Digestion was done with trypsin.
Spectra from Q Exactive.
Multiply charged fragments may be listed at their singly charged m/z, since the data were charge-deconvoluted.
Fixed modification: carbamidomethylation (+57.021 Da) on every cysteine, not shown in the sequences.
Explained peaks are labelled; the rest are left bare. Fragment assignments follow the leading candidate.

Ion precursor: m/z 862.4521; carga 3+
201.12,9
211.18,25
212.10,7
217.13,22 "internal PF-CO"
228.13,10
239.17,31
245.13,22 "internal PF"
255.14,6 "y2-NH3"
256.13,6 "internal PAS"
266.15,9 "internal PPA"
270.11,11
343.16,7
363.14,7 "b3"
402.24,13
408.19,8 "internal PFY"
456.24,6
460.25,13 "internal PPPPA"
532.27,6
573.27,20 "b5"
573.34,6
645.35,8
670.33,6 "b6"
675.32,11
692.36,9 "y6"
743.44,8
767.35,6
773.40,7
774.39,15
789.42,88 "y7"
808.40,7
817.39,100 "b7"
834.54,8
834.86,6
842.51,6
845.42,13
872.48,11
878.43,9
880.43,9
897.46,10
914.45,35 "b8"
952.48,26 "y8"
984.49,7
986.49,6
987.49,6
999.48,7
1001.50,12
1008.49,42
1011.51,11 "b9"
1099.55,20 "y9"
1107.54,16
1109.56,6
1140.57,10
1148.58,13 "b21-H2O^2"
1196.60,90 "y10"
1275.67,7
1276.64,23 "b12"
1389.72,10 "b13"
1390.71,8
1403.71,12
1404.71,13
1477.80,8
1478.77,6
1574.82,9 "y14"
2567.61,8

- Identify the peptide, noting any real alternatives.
  [Gln->pyro-Glu]-QNHPLPFPPPPALPFYPASVYPR (near certain, 99%)